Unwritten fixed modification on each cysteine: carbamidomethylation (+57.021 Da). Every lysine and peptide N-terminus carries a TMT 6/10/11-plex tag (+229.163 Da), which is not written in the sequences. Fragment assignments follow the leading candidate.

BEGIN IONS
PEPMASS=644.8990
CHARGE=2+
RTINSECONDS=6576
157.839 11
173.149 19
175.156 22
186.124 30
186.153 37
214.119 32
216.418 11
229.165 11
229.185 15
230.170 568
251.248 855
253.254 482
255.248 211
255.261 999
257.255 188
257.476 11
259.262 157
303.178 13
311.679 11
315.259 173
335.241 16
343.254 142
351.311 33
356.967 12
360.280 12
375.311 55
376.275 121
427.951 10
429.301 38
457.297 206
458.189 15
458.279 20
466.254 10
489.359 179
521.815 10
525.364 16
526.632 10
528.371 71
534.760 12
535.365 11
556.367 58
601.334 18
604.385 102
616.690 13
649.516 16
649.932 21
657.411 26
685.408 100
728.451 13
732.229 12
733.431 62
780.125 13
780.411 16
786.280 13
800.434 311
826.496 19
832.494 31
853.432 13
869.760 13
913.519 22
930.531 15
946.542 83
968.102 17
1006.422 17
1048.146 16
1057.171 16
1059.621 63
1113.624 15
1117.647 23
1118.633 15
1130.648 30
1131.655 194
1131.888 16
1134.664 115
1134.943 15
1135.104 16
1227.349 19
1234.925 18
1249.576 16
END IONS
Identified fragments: 230.170 is cleaved tag | 315.259 is a1 | 343.254 is b1 | 376.275 is y1 | 429.301 is a2 | 457.297 is b2 | 458.189 is NVED internal | 489.359 is y2 | 528.371 is a3 | 556.367 is b3 | 604.385 is y3 | 657.411 is a4 | 685.408 is b4 | 733.431 is y4 | 800.434 is b5 | 832.494 is y5 | 913.519 is b6 | 946.542 is y6
Suggested sequence: LNVEDIK
Certainty: very strong
PTMs: only the fixed ones; Elemental formula: C52[13C]8H103N11[15N]2O17; Calculated monoisotopic mass: 1287.7804 Da; Error: +2.4 ppm; Intensity explained: 36%; Bonds covered: 6 of 6; Precursor neutral mass: 1287.783 Da

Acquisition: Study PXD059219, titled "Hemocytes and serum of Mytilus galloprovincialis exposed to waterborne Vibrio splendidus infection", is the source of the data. The sample comes from Mytilus galloprovincialis. Conditions of this sample: run type: fraction series; material: hemocytes; tmt mix: 5 control and 5 Vibrio splendidus infected pools; fraction: high pH fraction 5. Proteolytic enzyme: trypsin. Data acquired on LTQ Orbitrap Elite.